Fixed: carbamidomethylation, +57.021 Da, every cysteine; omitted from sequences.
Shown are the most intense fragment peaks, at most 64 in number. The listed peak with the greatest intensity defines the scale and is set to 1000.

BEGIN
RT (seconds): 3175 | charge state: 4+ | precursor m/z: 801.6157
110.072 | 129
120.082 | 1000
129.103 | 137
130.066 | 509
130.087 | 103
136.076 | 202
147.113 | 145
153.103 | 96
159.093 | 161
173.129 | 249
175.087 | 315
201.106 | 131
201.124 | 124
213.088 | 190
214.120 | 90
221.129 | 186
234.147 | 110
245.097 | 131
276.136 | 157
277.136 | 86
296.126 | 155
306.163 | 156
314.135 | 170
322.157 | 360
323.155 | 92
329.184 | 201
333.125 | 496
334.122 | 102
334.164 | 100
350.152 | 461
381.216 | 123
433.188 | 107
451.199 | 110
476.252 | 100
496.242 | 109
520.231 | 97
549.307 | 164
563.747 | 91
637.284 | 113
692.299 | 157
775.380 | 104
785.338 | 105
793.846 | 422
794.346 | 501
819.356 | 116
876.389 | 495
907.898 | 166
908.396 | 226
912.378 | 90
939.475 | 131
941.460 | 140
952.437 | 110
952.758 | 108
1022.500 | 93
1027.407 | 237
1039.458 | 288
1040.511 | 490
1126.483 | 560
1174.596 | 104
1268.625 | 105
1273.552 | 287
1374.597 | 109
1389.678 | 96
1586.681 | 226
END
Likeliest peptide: FW(ox)TFQELAGHGVPMPDTFSYGGHEDFSK, probability 99%
Modifications: oxidation on W2
Calculated mass: 3202.4131 Da
Precursor mass error: +6.4 ppm
Intensity explained: 59%
Cleavages seen: 13 of 27
Organism: Homo sapiens
Precursor neutral mass: 3202.434 Da
Order not shown by the fragments: F1-W2, F4-V12, P13-M14, P15-D16, G21-E24
Labelled peaks: 110.072 imm H; 120.082 imm F; 129.103 y1-H2O; 130.087 y1-NH3; 136.076 imm Y; 147.113 y1; 159.093 imm W; 213.088 internal PD; 234.147 y2; 276.136 internal FQ; 296.126 internal PDT-H2O; 314.135 internal PDT; 322.157 a2; 350.152 b2; 381.216 y3; 433.188 b3-H2O; 451.199 b3; 496.242 y4; 520.231 y9(2+); 563.747 y10(2+); 637.284 y11(2+); 785.338 y14-NH3(2+); 793.846 y14(2+); 794.346 y14(2+) iso1; 876.389 y8; 907.898 y16(2+); 908.396 y16(2+) iso1; 1039.458 y9; 1126.483 y10; 1273.552 y11; 1374.597 y12; 1389.678 b12; 1586.681 y14

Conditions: The biological source of the sample is Homo sapiens. The digest was prepared with trypsin. How were the ions fragmented? By HCD.